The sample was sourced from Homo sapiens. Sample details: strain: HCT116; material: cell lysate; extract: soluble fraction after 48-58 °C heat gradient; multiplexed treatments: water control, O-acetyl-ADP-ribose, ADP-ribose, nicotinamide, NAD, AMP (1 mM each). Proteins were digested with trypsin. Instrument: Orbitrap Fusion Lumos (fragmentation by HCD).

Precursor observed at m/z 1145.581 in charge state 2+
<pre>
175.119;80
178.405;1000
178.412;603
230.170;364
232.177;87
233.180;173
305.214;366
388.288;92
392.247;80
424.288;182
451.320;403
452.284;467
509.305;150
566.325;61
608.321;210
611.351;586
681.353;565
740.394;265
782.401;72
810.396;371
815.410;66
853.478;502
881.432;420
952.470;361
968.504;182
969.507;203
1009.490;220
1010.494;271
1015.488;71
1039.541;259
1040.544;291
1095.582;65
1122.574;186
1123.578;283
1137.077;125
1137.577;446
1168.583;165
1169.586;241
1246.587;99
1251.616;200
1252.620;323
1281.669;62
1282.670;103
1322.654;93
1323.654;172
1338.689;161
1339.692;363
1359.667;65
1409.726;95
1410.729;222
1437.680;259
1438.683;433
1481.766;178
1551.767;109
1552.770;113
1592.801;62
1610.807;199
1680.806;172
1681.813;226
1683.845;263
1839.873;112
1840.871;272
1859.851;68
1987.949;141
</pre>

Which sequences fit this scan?
(+304.21)-FGGDEAAGLEADLEC(+57.02)K(+304.21)
Confidence: 0.99
Not ruled out: n/a

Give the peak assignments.
| m/z | ion |
|---|---|
| 451.32 | y1 |
| 611.35 | y2 |
| 740.39 | y3 |
| 853.48 | y4 |
| 968.50 | y5 |
| 1039.54 | y6 |
| 1168.58 | y7 |
| 1281.67 | y8 |
| 1338.69 | y9 |
| 1409.73 | y10 |
| 452.28 | b1 |
| 509.31 | b2 |
| 566.33 | b3 |
| 681.35 | b4 |
| 810.40 | b5 |
| 881.43 | b6 |
| 952.47 | b7 |
| 1009.49 | b8 |
| 1122.57 | b9 |
| 1251.62 | b10 |
| 1322.65 | b11 |
| 1437.68 | b12 |
| 424.29 | a1 |
| 782.40 | a5 |
| 305.21 | whole tag |
| 969.51 | y5 iso1 |
| 1010.49 | b8 iso1 |
| 1040.54 | y6 iso1 |
| 1438.68 | b12 iso1 |

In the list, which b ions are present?
b1, b2, b3, b4, b5, b6, b7, b8, b9, b10, b11 and b12.